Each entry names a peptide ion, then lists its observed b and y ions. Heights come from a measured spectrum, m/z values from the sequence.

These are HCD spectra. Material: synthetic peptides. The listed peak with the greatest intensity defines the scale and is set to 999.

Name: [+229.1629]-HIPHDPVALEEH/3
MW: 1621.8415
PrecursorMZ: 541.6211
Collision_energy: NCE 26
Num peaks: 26
156.08 869 y1
285.12 90 y2
289.19 30 b3 2+
357.72 210 b4 2+
367.23 80 b1
397.71 170 y7 2+
414.16 40 y3
415.23 999 b5 2+
455.22 20 y8 2+
463.76 40 b6 2+
480.31 420 b2
513.29 110 b7 2+
523.75 10 y9 2+
527.25 40 y4
548.81 140 b8 2+
572.28 90 y10 2+
598.28 110 y5
605.35 70 b9 2+
669.87 240 b10 2+
697.35 20 y6
714.42 20 b4
734.39 609 b11 2+
794.40 330 y7
829.45 80 b5
909.43 60 y8
1046.49 10 y9

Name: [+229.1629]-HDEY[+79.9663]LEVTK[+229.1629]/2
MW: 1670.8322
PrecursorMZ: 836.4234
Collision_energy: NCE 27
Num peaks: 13
367.23 619 b1
376.28 749 y1
477.32 559 y2
482.26 999 b2
576.39 410 y3
611.30 230 b3
705.43 190 y4
854.33 120 b4
1061.55 190 y6
1096.45 250 b6
1190.59 579 y7
1195.52 340 b7
1305.62 260 y8

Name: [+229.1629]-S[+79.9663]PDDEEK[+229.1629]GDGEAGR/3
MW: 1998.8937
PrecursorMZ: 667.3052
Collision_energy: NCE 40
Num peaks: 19
175.12 400 y1
232.14 70 y2
303.18 420 y3
397.17 360 b1
432.22 20 y4
489.24 999 y5
509.78 140 y8 2+
574.30 160 y9 2+
604.27 50 y6
609.25 50 b3
638.82 320 y10 2+
661.29 180 y7
696.33 350 y11 2+
724.28 60 b4
753.85 60 y12 2+
756.34 40 b9 2+
802.37 360 y13 2+
849.37 30 b11 2+
1018.55 30 y8

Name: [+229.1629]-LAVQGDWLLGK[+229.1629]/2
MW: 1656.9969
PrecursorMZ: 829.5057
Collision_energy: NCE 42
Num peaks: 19
343.25 809 b1
376.28 250 y1
414.29 999 b2
433.30 599 y2
513.36 400 b3
546.38 350 y3
641.42 170 b4
659.47 140 y4
698.44 50 b5
813.47 430 b6
845.54 150 y5
960.57 20 y6
999.55 120 b7
1017.59 70 y7
1112.63 70 b8
1145.65 30 y8
1225.71 20 b9
1244.72 20 y9
1315.76 20 y10

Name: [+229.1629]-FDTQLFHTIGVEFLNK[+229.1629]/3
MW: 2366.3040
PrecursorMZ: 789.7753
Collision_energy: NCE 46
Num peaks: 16
376.28 210 y1
377.24 120 b1
490.32 230 y2
492.27 400 b2
559.80 50 b7 2+
593.31 280 b3
603.40 120 y3
695.37 20 b10 2+
721.37 999 b4
750.47 90 y4
834.46 589 b5
879.51 50 y5
978.58 10 y6
981.52 280 b6
1035.60 40 y7
1148.69 10 y8

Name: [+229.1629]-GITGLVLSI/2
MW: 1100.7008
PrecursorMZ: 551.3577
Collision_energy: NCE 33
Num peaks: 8
132.10 100 y1
219.13 380 y2
332.22 40 y3
400.28 50 b2
558.34 150 b4
671.43 639 b5
770.50 999 b6
883.58 210 b7

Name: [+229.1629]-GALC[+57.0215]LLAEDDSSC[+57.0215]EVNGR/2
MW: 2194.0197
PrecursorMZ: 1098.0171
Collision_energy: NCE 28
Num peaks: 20
287.19 110 b1
346.18 90 y3
358.23 320 b2
445.25 210 y4
471.31 380 b3
631.34 370 b4
744.43 470 b5
857.51 729 b6
908.39 999 y8
928.55 370 b7
1023.42 619 y9
1057.59 230 b8
1138.44 300 y10
1172.62 500 b9
1267.49 260 y11
1287.65 619 b10
1338.52 559 y12
1451.61 270 y13
1564.69 130 y14
1724.72 120 y15

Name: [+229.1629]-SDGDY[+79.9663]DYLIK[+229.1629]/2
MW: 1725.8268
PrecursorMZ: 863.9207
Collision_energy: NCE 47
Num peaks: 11
317.20 390 b1
376.28 959 y1
432.23 999 b2
489.25 110 b3
489.36 310 y2
602.44 100 y3
604.28 659 b4
765.51 90 y4
847.31 60 b5
962.33 350 b6
1125.40 50 b7

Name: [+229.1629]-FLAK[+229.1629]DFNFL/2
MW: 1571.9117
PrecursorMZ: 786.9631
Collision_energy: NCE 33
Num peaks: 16
279.17 40 y2
377.24 240 b1
459.81 130 b4 2+
490.32 160 b2
517.33 999 b5 2+
561.36 80 b3
590.86 190 b6 2+
647.88 769 b7 2+
721.42 589 b8 2+
918.62 20 b4
1012.57 70 y6
1033.64 20 b5
1083.60 140 y7
1180.71 20 b6
1196.69 140 y8
1294.76 20 b7